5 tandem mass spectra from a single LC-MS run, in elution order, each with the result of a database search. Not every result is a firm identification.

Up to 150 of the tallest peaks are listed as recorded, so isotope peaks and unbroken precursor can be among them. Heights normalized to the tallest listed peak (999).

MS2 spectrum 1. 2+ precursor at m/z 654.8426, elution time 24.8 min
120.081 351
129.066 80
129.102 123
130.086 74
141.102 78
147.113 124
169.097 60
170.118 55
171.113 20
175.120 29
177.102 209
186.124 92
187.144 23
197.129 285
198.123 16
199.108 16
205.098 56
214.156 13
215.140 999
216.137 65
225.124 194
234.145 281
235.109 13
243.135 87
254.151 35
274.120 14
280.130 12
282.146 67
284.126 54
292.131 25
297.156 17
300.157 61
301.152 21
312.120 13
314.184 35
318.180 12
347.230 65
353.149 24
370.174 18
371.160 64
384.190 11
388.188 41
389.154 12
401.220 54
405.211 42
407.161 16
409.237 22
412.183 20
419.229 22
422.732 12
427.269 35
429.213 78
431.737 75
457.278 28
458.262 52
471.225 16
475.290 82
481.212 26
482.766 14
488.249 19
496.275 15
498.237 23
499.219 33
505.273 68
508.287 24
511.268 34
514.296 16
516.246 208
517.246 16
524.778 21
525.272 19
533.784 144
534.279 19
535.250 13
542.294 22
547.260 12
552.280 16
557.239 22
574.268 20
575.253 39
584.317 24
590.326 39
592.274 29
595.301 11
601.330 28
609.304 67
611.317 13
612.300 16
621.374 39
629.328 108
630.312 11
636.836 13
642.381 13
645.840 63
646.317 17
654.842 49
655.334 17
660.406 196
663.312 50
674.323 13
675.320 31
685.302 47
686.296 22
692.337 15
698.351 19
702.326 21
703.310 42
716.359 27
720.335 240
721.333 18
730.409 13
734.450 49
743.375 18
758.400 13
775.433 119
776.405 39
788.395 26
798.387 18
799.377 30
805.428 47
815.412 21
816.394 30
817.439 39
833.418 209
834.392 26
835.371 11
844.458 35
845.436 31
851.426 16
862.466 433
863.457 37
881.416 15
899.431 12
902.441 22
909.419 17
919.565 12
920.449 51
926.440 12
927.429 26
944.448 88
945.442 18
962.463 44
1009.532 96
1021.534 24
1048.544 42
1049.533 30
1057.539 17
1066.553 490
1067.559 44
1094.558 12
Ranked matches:
1) EIGFSDK[+57.0215]QISK (75%)
2) something unlisted (25%)
Assigned peaks: 120.08 is imm F, 129.10 is y1-H2O, 130.09 is y1-NH3, 147.11 is y1, 171.11 is internal-IG, 177.10 is internal-GF-CO, 205.10 is internal-GF, 215.14 is a2, 216.14 is y2-H2O, 225.12 is b2-H2O, 234.15 is y2, 235.11 is internal-FS, 243.14 is b2, 274.12 is internal-GFS-H2O, 282.15 is b3-H2O, 292.13 is internal-GFS, 300.16 is b3, 301.15 is internal-DK[+57.0215], 314.18 is internal-K[+57.0215]Q, 318.18 is internal-IGF, 347.23 is y3, 407.16 is internal-GFSD, 422.73 is y7-H2O²⁺, 427.27 is internal-K[+57.0215]QI, 429.21 is b4-H2O, 431.74 is y7²⁺, 457.28 is y4-H2O, 458.26 is y4-NH3, 475.29 is y4, 505.27 is y8²⁺, 514.30 is internal-K[+57.0215]QIS, 516.25 is b5-H2O, 517.25 is b5-H2O isotope, 524.78 is y9-H2O²⁺, 525.27 is y9-NH3²⁺, 533.78 is y9²⁺, 535.25 is internal-FSDK[+57.0215], 542.29 is internal-DK[+57.0215]QI, 590.33 is y10²⁺, 645.84 is parent-H2O²⁺, 654.84 is parent²⁺, 660.41 is y5, 758.40 is y6-NH3, 775.43 is y6, 816.39 is b7-H2O, 844.46 is y7-H2O, 845.44 is y7-NH3, 862.47 is y7, 944.45 is b8-H2O, 962.46 is b8, 1009.53 is y8, 1048.54 is y9-H2O, 1049.53 is y9-NH3, 1057.54 is b9-H2O, 1066.55 is y9, 1067.56 is y9 isotope

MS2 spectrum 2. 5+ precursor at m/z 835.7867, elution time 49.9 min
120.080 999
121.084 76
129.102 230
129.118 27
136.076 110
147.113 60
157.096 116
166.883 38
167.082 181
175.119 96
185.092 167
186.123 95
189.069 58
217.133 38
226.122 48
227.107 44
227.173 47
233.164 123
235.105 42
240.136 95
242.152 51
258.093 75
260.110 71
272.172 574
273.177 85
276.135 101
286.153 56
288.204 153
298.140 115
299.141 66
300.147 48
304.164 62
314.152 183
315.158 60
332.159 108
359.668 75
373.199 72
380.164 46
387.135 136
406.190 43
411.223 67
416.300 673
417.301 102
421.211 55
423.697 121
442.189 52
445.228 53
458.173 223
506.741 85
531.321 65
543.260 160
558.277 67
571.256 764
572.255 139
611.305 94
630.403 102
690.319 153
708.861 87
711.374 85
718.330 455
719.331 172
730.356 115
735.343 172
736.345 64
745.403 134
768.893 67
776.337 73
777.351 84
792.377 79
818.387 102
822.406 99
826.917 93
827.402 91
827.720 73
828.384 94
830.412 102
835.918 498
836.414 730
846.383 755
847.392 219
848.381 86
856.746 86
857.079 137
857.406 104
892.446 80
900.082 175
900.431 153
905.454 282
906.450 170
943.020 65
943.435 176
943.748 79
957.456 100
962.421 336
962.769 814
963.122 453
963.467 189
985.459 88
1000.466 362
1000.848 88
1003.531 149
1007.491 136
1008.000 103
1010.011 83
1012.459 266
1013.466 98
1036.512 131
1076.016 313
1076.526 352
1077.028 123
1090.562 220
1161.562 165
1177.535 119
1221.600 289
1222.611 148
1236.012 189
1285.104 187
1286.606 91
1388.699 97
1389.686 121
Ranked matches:
1) C[+57.0215]PEALFQPSFLGMESC[+57.0215]GIHETTFNSIMK[+57.0215]C[+57.0215]DVDIRK (90%)
Formula: C179H280N48O57S5 | Monoisotopic mass: 4173.9091 Da | Share of listed intensity explained: 54% | Bonds covered: 22 of 34
Assigned peaks: 120.08 is imm F, 121.08 is imm F isotope, 129.10 is y1-H2O, 147.11 is y1, 157.10 is internal-PS-CO, 167.08 is internal-PS-H2O, 185.09 is internal-PS, 189.07 is internal-GM, 258.09 is b2, 276.14 is internal-FQ, 298.14 is internal-PEA, 314.15 is internal-PSF-H2O, 315.16 is internal-PSF-H2O isotope, 332.16 is internal-PSF, 387.14 is b3, 411.22 is internal-PEAL, 416.30 is y3, 417.30 is y3 isotope, 458.17 is b4, 531.32 is y4, 543.26 is a5, 571.26 is b5, 572.26 is b5 isotope, 611.31 is y9²⁺, 630.40 is y5, 711.37 is y11²⁺, 718.33 is b6, 719.33 is b6 isotope, 818.39 is a7, 827.72 is y20³⁺, 828.38 is b7-H2O, 846.38 is b7, 847.39 is b7 isotope, 856.75 is y21³⁺, 857.08 is y21³⁺ isotope, 857.41 is y21³⁺ 2nd isotope, 892.45 is y14²⁺, 905.45 is y7, 906.45 is y7 isotope, 943.44 is b8, 962.42 is y24³⁺, 1007.49 is y16²⁺, 1008.00 is y16²⁺ isotope, 1012.46 is b9-H2O, 1013.47 is b9-H2O isotope, 1076.02 is y17²⁺, 1076.53 is y17²⁺ isotope, 1077.03 is y17²⁺ 2nd isotope, 1090.56 is y8, 1177.54 is b10, 1221.60 is y9, 1222.61 is y9 isotope

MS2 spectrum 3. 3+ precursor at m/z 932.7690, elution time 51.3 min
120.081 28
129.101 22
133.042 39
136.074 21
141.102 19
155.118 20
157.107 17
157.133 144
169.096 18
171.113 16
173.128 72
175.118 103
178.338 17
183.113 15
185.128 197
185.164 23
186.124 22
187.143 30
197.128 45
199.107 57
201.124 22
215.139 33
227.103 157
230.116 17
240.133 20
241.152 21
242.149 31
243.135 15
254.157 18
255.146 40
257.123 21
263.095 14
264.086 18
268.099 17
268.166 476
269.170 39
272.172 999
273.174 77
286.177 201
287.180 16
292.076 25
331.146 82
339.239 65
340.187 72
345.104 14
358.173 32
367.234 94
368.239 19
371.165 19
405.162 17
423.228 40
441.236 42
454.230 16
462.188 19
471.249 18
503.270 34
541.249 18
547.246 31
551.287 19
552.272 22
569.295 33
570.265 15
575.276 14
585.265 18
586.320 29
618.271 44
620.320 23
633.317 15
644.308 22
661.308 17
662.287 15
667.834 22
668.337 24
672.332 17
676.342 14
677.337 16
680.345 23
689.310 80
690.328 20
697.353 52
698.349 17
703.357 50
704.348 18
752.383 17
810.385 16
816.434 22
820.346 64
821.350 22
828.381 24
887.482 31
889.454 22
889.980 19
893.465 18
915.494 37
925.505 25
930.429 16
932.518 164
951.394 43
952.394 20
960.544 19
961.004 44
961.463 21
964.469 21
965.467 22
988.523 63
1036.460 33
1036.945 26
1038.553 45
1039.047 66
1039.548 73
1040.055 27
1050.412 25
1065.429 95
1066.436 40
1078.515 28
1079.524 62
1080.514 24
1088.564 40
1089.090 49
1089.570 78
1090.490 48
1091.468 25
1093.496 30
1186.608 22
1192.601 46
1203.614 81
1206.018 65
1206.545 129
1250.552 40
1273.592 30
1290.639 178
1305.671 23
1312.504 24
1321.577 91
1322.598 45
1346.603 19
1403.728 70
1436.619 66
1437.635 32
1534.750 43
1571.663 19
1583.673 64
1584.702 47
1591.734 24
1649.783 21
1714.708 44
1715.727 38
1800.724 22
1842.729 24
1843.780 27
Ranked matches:
1) ALTVPELTQQMFDAK[+58.0055]NMMAAC[+57.0215]DPR (65%)
2) something unlisted (35%)
Assigned peaks: 120.08 is imm F, 157.13 is a2, 173.13 is internal-TV-CO, 175.12 is y1, 183.11 is internal-TV-H2O, 185.13 is b2, 197.13 is internal-VP, 199.11 is internal-PE-CO, 201.12 is internal-TV, 215.14 is internal-LT, 227.10 is internal-PE, 230.12 is internal-TQ, 243.14 is internal-EL, 255.15 is y2-NH3, 268.17 is b3-H2O, 269.17 is b3-H2O isotope, 272.17 is y2, 273.17 is y2 isotope, 286.18 is b3, 287.18 is b3 isotope, 340.19 is internal-PEL, 358.17 is internal-TQQ, 367.23 is b4-H2O, 368.24 is b4-H2O isotope, 441.24 is internal-PELT, 569.30 is internal-PELTQ, 618.27 is y5, 689.31 is y6, 697.35 is internal-PELTQQ, 698.35 is internal-PELTQQ isotope, 820.35 is y7, 821.35 is y7 isotope, 951.39 is y8, 952.39 is y8 isotope, 1036.95 is y17²⁺, 1065.43 is y9, 1066.44 is y9 isotope, 1093.50 is y18²⁺, 1206.55 is y20²⁺, 1322.60 is y11, 1584.70 is y13, 1843.78 is y15

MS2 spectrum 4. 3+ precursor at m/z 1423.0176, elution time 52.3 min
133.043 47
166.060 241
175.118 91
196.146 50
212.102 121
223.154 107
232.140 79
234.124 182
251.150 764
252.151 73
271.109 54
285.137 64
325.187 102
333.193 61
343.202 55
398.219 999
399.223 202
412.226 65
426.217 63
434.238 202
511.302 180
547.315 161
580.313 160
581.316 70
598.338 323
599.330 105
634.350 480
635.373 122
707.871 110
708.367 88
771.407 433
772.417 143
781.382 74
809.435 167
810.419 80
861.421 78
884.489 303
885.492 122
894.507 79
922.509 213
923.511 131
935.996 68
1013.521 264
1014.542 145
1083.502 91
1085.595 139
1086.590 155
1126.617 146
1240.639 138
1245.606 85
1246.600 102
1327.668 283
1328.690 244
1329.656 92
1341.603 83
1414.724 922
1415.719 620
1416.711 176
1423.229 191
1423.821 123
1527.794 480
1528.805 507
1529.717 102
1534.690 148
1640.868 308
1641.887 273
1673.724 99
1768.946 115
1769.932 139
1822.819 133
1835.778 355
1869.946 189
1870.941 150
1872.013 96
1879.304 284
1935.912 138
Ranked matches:
1) IHFISPNIYC[+57.0215]C[+57.0215]GAGTAADTDMTTQLISSNLELHSLTTGR isolated at M+1 (95%)
Formula: C181H289N51O62S3 | Monoisotopic mass: 4265.0191 Da | Share of listed intensity explained: 72% | Bonds covered: 24 of 38
Assigned peaks: 133.04 is imm C(cam), 175.12 is y1, 212.10 is internal-PN, 223.15 is a2, 232.14 is y2, 251.15 is b2, 252.15 is b2 isotope, 285.14 is internal-HF, 325.19 is internal-PNI, 333.19 is y3, 398.22 is b3, 399.22 is b3 isotope, 434.24 is y4, 511.30 is b4, 547.32 is y5, 580.31 is b5-H2O, 581.32 is b5-H2O isotope, 598.34 is b5, 634.35 is y6, 707.87 is y13²⁺, 708.37 is y13²⁺ isotope, 771.41 is y7, 772.42 is y7 isotope, 809.44 is b7, 884.49 is y8, 885.49 is y8 isotope, 922.51 is b8, 923.51 is b8 isotope, 1013.52 is y9, 1085.60 is b9, 1086.59 is b9 isotope, 1126.62 is y10, 1240.64 is y11, 1245.61 is b10, 1246.60 is b10 isotope, 1327.67 is y12, 1329.66 is y25-H2O²⁺, 1414.72 is y13, 1415.72 is y13 isotope, 1416.71 is y13 2nd isotope, 1527.79 is y14, 1528.81 is y14 isotope, 1640.87 is y15, 1673.72 is b15-H2O, 1768.95 is y16

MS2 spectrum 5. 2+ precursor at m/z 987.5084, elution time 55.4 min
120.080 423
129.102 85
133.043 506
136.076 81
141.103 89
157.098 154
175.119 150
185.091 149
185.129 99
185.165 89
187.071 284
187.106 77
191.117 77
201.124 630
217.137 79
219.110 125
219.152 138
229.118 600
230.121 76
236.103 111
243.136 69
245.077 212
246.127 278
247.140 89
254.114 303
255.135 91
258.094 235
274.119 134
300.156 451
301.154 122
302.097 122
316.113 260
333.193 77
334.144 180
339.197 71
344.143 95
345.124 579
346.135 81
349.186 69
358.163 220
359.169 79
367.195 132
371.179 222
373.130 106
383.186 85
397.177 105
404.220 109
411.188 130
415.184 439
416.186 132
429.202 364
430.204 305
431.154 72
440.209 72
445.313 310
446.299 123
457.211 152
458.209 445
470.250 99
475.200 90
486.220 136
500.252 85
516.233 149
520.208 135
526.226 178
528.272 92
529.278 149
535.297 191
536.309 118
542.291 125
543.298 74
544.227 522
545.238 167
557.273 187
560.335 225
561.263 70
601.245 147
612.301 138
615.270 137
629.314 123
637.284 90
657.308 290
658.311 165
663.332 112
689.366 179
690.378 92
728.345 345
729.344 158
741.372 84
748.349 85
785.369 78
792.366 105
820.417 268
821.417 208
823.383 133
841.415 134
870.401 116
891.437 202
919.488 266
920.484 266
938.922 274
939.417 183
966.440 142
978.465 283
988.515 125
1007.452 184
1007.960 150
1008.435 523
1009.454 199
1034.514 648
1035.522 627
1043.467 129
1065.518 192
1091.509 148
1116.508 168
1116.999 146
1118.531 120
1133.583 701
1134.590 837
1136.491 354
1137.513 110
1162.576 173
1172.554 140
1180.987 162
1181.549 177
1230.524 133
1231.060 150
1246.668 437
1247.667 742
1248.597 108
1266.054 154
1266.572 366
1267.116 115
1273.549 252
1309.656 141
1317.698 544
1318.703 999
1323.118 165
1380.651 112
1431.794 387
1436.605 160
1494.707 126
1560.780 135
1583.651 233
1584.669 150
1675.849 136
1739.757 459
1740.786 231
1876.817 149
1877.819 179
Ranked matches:
1) DLADELALVDVMEDK[+57.0215]LK (70%)
2) something unlisted (30%)
Assigned peaks: 129.10 is y1-H2O, 201.12 is a2, 229.12 is b2, 230.12 is b2 isotope, 300.16 is b3, 316.11 is internal-ADE, 397.18 is b4-H2O, 415.18 is b4, 416.19 is b4 isotope, 445.31 is y3, 516.23 is a5, 544.23 is b5, 560.34 is y4, 629.31 is a6, 657.31 is b6, 658.31 is b6 isotope, 728.35 is b7, 729.34 is b7 isotope, 820.42 is y6, 821.42 is y6 isotope, 841.42 is b8, 919.49 is y7, 920.48 is y7 isotope, 1034.51 is y8, 1035.52 is y8 isotope, 1133.58 is y9, 1134.59 is y9 isotope, 1246.67 is y10, 1317.70 is y11

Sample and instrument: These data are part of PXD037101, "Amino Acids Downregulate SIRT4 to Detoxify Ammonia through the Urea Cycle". Sample organism: Mus musculus. Sample conditions: material: liver; extract: carbamyl-lysine peptide immunoenrichment. Proteolysis was carried out with trypsin. Run on Orbitrap Fusion Lumos, fragmented with HCD.